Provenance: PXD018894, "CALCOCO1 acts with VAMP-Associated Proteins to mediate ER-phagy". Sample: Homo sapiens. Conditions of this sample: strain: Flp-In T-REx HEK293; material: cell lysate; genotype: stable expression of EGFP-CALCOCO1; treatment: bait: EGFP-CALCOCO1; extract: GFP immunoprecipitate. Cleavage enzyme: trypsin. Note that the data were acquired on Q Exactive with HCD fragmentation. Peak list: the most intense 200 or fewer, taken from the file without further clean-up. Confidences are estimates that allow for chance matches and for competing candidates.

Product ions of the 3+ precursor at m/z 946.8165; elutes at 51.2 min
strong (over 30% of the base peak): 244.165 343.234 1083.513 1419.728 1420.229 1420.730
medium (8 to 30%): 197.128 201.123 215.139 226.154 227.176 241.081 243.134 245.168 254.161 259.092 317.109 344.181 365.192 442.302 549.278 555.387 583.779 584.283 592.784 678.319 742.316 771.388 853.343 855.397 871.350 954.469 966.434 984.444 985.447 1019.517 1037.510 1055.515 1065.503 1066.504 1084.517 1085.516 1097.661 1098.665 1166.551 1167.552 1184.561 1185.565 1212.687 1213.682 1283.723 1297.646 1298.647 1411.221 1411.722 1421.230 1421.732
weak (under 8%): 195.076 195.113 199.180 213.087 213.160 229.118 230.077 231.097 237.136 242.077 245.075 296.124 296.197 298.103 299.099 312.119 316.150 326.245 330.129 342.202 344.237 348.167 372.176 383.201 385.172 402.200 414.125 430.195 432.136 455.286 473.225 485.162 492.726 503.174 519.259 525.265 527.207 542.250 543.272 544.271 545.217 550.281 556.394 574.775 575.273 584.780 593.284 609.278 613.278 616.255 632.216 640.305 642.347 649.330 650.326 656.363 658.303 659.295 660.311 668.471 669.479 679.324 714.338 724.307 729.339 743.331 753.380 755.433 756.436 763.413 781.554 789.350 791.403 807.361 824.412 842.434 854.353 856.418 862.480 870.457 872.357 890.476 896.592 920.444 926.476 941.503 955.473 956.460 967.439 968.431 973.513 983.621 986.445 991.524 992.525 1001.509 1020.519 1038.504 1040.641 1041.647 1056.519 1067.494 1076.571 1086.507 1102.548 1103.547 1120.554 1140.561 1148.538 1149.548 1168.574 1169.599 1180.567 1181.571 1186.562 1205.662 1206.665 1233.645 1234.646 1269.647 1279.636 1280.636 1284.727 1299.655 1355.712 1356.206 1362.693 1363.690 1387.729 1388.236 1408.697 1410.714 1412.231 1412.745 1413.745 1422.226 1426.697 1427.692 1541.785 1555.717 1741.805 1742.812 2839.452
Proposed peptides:
1. EPRPM(+15.99)DELVTLEEADGGSDILLVVPK	near certain, 99%
Molecular formula: C123H204N30O44S | Theoretical neutral mass: 2837.4368 Da | Bond coverage: 18 of 25 | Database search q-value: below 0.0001 | Source protein: Calcium-binding and coiled-coil domain-containing protein 1 (CALCOCO1, Q9P1Z2) | Species: Homo sapiens | Measured neutral mass: 2837.428 Da | Stretches of unproven order: E1-R3, P4-D6, E7-L8, S18-D19, P25-K26
Marked peaks:
ion	m/z
y2	244.165
y3	343.234
y4	442.302
y5	555.387
y6	668.471
y7	781.554
y9	983.621
y10	1040.641
y11	1097.661
y12	1212.687
y13	1283.723
b3	383.201
b6	742.316
b8	984.444
b8²⁺	492.726
b9	1083.513
b10	1184.561
b10²⁺	592.784
b11	1297.646
b11²⁺	649.330
b12	1426.697
b13	1555.717
b15	1741.805
y2-H2O	226.154
b3-H2O	365.192
b5-H2O	609.278
b6-CH4SO	678.319
b6-H2O	724.307
b7-CH4SO	807.361
b7-H2O	853.343
b8-CH4SO	920.444
b8-H2O	966.434
b9-CH4SO	1019.517
b9-H2O	1065.503
b10-H2O	1166.551
b10-H2O²⁺	583.779
b11-CH4SO	1233.645
b11-H2O	1279.636
b12-CH4SO	1362.693
a9	1055.515
a11	1269.647
parent²⁺	1419.728
internal-VP	197.128
internal-IL-CO	199.180
internal-VT	201.123
internal-LV	213.160
internal-TL	215.139
internal-IL	227.176
internal-DI	229.118
internal-DGG	230.077
internal-EE-CO	231.097
internal-EE-H2O	241.081
internal-EL	243.134
internal-DE	245.075
internal-PR	254.161
internal-EE	259.092
internal-VVP	296.197
internal-EEA-H2O	312.119
internal-SDI	316.150
internal-DGGS	317.109
internal-LLV	326.245
internal-EEA	330.129
internal-ELV	342.202
internal-TLE	344.181
internal-LEE	372.176
internal-DILL	455.286
internal-TLEE	473.225
internal-PRPM(+15.99)D	613.278
y2 iso1	245.168
y3 iso1	344.237
y5 iso1	556.394
b10-H2O²⁺ iso1	584.283
b10-H2O²⁺ iso2	584.780
b10²⁺ iso1	593.284
y6 iso1	669.479
b6-CH4SO iso1	679.324
b7-H2O iso1	854.353
b8-H2O iso1	967.439
b8 iso1	985.447
b8 iso2	986.445
b9-CH4SO iso1	1020.519
y10 iso1	1041.647
a9 iso1	1056.519
b9-H2O iso1	1066.504
b9 iso1	1084.517
b9 iso2	1085.516
y11 iso1	1098.665
b10-H2O iso1	1167.552
b10 iso1	1185.565
b10 iso2	1186.562
y12 iso1	1213.682
b11-CH4SO iso1	1234.646
b11-H2O iso1	1280.636
y13 iso1	1284.727
b11 iso1	1298.647
b11 iso2	1299.655
b12-CH4SO iso1	1363.690
parent²⁺ iso1	1420.229
parent²⁺ iso2	1420.730
parent²⁺ iso3	1421.230
b12 iso1	1427.692
b15 iso1	1742.812